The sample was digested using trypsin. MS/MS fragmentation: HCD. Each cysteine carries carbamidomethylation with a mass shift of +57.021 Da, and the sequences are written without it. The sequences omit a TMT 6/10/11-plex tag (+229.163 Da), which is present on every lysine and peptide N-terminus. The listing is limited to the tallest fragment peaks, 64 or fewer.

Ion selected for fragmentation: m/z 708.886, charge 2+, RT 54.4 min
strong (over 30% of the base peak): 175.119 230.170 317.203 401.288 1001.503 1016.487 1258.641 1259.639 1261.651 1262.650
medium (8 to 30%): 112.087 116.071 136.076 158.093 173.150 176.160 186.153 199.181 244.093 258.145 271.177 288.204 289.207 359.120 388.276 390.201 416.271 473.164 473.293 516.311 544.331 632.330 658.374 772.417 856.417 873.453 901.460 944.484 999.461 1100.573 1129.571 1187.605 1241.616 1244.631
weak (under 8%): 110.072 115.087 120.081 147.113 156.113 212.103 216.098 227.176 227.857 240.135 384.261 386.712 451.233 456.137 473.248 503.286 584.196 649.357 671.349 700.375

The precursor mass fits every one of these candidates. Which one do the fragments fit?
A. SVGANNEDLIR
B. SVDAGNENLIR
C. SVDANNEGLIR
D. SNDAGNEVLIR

Candidate A. How many b and y ions does each candidate match? 16 for A, 9 for B, 9 for C and 7 for D.

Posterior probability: 0.99
Peak identities: 112.087 = immonium R-NH3; 158.093 = y1-NH3; 175.119 = y1; 199.181 = internal LI-CO; 216.098 = internal NE-CO; 227.176 = internal LI; 230.170 = whole tag; 244.093 = internal NE; 271.177 = y2-NH3; 288.204 = y2; 289.207 = a1; 317.203 = b1; 359.120 = internal NED; 384.261 = y3-NH3; 388.276 = a2; 401.288 = y3; 416.271 = b2; 473.164 = internal NNED; 473.293 = b3; 516.311 = y4; 544.331 = b4; 658.374 = b5; 700.375 = parent-NH3^2+; 772.417 = b6; 856.417 = y7-NH3; 901.460 = b7; 944.484 = y8; 999.461 = b8-NH3; 1001.503 = y9; 1016.487 = b8; 1100.573 = y10; 1129.571 = b9